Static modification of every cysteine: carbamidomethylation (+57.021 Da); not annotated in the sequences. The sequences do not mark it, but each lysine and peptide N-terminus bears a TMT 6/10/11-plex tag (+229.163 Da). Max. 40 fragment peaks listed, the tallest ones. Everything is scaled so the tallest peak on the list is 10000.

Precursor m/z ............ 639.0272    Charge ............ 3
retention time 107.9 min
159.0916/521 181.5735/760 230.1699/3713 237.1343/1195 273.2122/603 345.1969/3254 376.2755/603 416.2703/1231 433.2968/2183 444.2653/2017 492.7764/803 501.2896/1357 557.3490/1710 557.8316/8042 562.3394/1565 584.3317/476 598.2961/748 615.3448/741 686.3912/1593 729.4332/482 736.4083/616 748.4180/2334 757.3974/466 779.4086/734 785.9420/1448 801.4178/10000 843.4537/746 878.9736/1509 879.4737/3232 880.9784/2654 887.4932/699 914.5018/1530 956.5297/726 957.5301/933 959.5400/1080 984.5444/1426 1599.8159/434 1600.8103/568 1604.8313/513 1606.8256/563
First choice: DVLEDIPRWEGK, probability 0.99
Modified residues: only the fixed ones | Calculated mass: 1914.0617 Da | Matched intensity: 73% | Backbone bonds with an ion: 10 of 11 | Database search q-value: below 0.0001 | Protein's organism: Mus musculus
Labelled peaks: b5 at 801.42, y7++ at 557.83, cleaved tag at 230.17, b1 at 345.20, y4 at 748.42, y2 at 433.30, b2 at 444.27, b3 at 557.35, b4 at 686.39, y3 at 562.34, b6 at 914.50, y11++ at 785.94, y6-NH3 at 984.54, y6++ at 501.29, a2 at 416.27, y6-NH3++ at 492.78, y8++ at 615.34, y5-NH3 at 887.49, y10++ at 736.41, y1 at 376.28, W immonium at 159.09, b8++ at 584.33

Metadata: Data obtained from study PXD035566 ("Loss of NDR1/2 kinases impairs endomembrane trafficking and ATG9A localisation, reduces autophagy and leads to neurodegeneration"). Sample source (organism): Mus musculus. The study asks how loss of the kinases NDR1 and NDR2 in neurons affects brain proteostasis, endocytosis and autophagy. Hippocampi from five neuron-specific Ndr1/2 double knockout mice and five control littermates at postnatal day 20 were TMT 10-plex labelled and analysed for total proteome and phosphoproteome. Only two runs are deposited: one high-pH fraction of the total proteome acquired with two fragmentation methods. Protein cleavage by trypsin. Which instrument and fragmentation? Orbitrap Eclipse and HCD.